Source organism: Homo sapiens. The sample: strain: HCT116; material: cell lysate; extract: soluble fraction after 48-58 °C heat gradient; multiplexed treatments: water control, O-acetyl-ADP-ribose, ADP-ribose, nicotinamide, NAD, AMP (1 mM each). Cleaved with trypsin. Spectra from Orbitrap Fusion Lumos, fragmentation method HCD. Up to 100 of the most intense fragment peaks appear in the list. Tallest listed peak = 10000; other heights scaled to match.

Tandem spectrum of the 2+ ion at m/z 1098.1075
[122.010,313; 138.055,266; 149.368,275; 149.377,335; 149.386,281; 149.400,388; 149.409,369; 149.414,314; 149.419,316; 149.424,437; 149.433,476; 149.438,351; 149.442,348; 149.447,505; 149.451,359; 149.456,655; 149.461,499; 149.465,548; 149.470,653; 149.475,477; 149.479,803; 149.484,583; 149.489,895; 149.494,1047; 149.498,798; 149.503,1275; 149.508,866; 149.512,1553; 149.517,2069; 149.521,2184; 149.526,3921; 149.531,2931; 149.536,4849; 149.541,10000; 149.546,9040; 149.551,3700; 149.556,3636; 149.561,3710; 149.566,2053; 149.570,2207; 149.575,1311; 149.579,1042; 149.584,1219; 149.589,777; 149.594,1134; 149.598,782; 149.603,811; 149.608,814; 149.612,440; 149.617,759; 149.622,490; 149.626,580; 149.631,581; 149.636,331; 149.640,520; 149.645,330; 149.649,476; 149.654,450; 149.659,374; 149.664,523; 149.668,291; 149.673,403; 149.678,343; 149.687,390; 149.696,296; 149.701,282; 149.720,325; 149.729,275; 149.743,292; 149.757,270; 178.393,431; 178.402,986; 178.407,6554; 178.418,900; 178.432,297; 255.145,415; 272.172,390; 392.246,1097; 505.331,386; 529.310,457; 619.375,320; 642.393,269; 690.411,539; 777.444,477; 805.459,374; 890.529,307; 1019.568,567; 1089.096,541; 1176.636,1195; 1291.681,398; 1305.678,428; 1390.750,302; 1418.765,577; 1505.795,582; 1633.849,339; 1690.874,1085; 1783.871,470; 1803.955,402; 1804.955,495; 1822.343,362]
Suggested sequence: [TMTpro]-SLGGASLEGSQVYLGLSPR
Match confidence: 90%
Molecular formula: C90[13C]7H160N24[15N]2O31
Theoretical neutral mass: 2194.1918 Da
Mass error: +3.9 ppm
Explained intensity: 11%
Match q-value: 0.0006
Protein: Late secretory pathway protein AVL9 homolog (AVL9, Q8NBF6)
Residues: 163-181
Taxon: Homo sapiens
Observed mass: 2194.200 Da
Stretches of unproven order: G9-Q11, G15-S17, P18-R19
Fragment annotation: 272.172: y2, 529.310: y5, 642.393: y6, 805.459: y7, 1176.636: y11, 1305.678: y12, 1418.765: y13, 1505.795: y14, 1633.849: y16, 1690.874: y17, 1803.955: y18, 392.246: b1, 505.331: b2, 619.375: b4, 690.411: b5, 777.444: b6, 890.529: b7, 1019.568: b8, 1291.681: b11, 1390.750: b12, 255.145: y2-NH3, 1089.096: precursor-H2O(2+), 1804.955: y18 isotope